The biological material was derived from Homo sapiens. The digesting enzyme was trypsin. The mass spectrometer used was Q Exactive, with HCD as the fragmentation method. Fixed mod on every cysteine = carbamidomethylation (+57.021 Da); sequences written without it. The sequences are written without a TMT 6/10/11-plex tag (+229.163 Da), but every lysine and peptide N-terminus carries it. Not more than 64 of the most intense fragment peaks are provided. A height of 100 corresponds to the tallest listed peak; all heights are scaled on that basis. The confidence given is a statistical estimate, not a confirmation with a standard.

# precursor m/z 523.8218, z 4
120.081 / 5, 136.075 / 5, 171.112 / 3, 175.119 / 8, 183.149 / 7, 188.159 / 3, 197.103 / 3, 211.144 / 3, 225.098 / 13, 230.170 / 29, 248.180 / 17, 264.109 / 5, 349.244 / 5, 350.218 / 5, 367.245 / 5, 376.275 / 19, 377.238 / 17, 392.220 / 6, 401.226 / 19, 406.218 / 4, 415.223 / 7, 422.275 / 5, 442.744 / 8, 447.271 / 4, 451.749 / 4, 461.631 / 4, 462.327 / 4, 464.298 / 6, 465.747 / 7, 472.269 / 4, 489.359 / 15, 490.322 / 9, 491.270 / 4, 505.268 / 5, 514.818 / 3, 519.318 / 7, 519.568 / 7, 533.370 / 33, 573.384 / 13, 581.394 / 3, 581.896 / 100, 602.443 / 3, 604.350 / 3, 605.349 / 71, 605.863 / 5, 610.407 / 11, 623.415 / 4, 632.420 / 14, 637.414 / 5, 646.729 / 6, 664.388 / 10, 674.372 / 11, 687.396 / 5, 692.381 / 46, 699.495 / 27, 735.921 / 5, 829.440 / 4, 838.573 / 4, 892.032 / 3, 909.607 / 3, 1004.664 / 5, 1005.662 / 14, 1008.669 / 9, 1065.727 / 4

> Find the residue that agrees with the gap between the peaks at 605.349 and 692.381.
That is a gap of 87.032, so it matches serine (S) (residue mass 87.032).

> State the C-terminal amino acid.
K = lysine.

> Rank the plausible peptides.
FIDSHTPPLRPILK
Confidence: very strong
Lower-ranked matches: nothing close

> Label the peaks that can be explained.
120.081 -> imm(F), 183.149 -> int PL-CO, 197.103 -> int SH-CO, 211.144 -> int PL, 225.098 -> int SH, 230.170 -> whole tag, 349.244 -> a1, 367.245 -> int PLR, 376.275 -> y1, 377.238 -> b1, 406.218 -> b5-H2O²⁺, 415.223 -> b5²⁺, 462.327 -> a2, 464.298 -> int PPLR, 465.747 -> b6²⁺, 489.359 -> y2, 490.322 -> b2, 505.268 -> b7-H2O²⁺, 519.318 -> p-H2O⁴⁺, 519.568 -> p-NH3⁴⁺, 533.370 -> y7²⁺, 573.384 -> y8-NH3²⁺, 581.896 -> y8²⁺, 602.443 -> y3, 605.349 -> b3, 623.415 -> y9-H2O²⁺, 632.420 -> y9²⁺, 664.388 -> a4, 674.372 -> b4-H2O, 692.381 -> b4, 699.495 -> y4, 829.440 -> b5, 838.573 -> y5-NH3, 1065.727 -> y7

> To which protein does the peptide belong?
Equilibrative nucleoside transporter 3 (SLC29A3, Q9BZD2), residues 290 to 303.

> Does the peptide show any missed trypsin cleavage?
Missed sites: 0.

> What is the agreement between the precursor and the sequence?
Against the calculated m/z of 523.8225, the error is -1.4 ppm.

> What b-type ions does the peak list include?
b1, b2, b3, b4, b5 and b6.